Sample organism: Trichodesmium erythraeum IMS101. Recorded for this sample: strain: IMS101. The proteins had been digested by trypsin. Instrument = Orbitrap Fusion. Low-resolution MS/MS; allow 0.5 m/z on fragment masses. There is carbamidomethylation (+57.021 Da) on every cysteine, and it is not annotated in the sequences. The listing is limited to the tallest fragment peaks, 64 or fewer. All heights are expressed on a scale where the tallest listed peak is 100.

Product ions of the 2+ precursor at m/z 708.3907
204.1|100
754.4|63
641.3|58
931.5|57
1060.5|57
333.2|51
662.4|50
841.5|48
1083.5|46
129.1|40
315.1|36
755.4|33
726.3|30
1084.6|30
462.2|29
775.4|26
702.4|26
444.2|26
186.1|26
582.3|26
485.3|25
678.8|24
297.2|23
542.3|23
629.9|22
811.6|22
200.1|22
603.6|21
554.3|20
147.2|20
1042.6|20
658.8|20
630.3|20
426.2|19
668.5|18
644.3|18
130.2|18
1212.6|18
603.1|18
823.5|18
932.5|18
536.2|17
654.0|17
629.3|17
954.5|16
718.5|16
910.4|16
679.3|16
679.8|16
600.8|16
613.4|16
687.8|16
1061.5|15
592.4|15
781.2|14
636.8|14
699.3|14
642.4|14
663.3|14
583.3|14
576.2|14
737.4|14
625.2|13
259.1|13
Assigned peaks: 333.2 = y3; 462.2 = y4; 662.4 = y6; 932.5 = y9; 1061.5 = y10; 583.3 = b5; 754.4 = b7; 841.5 = b8; 954.5 = b9; 1083.5 = b10; 444.2 = y4-H2O; 644.3 = y6-H2O; 737.4 = b7-NH3; 823.5 = b8-H2O; 699.3 = parent-H2O^2+; 663.3 = y6 isotope; 755.4 = b7 isotope; 1084.6 = b10 isotope
Matches:
  KLLEVGNSLELNS [firm, 99%]
Mods: none; Calculated monoisotopic mass: 1414.7668 Da; Precursor mass error: +0.1 ppm; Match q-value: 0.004; Source protein: FAD linked oxidase-like (Tery_2054, Q113M9); Taxon: Trichodesmium erythraeum; Neutral mass: 1414.767 Da; Residues the ladder does not order: K1-L3, G6-N7, L11-S13